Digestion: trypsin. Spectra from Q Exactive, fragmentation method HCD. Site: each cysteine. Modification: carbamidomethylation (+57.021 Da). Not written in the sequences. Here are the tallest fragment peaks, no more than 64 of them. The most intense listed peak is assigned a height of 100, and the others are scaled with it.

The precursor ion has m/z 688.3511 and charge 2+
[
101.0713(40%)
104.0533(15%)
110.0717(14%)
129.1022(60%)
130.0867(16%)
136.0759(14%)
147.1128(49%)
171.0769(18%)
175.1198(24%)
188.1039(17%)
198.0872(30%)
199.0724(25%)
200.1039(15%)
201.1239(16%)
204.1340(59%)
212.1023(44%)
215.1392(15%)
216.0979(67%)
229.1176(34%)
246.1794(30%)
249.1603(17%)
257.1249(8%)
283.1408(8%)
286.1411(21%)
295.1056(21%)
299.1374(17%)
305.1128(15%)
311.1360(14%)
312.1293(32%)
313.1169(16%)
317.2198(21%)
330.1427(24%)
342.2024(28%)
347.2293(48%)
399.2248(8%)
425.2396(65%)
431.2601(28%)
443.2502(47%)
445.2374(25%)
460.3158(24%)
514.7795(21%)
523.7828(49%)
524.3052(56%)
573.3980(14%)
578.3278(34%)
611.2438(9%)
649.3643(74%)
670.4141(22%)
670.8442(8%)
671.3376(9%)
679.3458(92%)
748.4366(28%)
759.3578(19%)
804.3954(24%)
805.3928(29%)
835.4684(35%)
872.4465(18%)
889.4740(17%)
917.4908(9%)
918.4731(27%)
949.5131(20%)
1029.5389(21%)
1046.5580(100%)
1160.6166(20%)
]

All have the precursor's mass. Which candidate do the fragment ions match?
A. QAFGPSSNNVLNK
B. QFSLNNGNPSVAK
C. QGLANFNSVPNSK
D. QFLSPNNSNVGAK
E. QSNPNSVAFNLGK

Candidate E, QSNPNSVAFNLGK.

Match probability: 99%
Interpreted peaks: 147.1128 (y1 +K); 204.1340 (y2 +G); 317.2198 (y3 +L); 431.2601 (y4 +N); 578.3278 (y5 +F); 649.3643 (y6 +A); 748.4366 (y7 +V); 835.4684 (y8 +S); 949.5131 (y9 +N); 1046.5580 (y10 +P); 523.7828 (y10++); 1160.6166 (y11 +N); 216.0979 (b2 +QS); 330.1427 (b3 +N); 129.1022 (y1-H2O); 130.0867 (y1-NH3); 1029.5389 (y10-NH3); 514.7795 (y10-H2O++); 198.0872 (b2-H2O); 199.0724 (b2-NH3); 312.1293 (b3-H2O); 313.1169 (b3-NH3); 611.2438 (b6-NH3); 101.0713 (a1); 188.1039 (a2); 679.3458 (precursor-H2O++); 212.1023 (NP internal); 299.1374 (SNP internal)